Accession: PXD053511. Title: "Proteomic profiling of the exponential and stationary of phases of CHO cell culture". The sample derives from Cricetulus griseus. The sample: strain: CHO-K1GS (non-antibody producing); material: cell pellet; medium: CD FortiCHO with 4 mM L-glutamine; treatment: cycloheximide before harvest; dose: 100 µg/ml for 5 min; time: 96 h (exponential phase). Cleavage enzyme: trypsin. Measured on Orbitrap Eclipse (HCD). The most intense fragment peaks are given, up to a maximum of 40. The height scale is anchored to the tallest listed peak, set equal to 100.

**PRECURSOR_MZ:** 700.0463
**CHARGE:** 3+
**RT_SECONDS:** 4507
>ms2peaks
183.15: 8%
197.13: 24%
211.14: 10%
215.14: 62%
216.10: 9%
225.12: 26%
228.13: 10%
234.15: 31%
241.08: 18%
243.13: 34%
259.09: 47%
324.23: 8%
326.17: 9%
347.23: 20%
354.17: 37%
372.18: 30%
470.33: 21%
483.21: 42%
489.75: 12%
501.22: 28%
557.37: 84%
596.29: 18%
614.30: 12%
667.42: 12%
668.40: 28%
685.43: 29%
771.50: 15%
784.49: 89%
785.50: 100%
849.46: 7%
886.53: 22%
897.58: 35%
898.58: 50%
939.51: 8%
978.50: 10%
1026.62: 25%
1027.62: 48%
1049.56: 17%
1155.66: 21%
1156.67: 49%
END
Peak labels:
- y8, 886.53
- y4, 470.33
- prec^2, 1049.56
- y7, 771.50
- b9^2, 489.75
- b9, 978.50
- b2, 216.10
- b8, 849.46
Likeliest peptide: SQVVHVAQEAYDSTLPLIK - fairly high, 90%
PTMs: none
Molecular formula: C94H152N24O30
Theoretical neutral mass: 2097.1106 Da
Error: +3.1 ppm
Matched intensity: 10%
Bonds covered: 6 of 18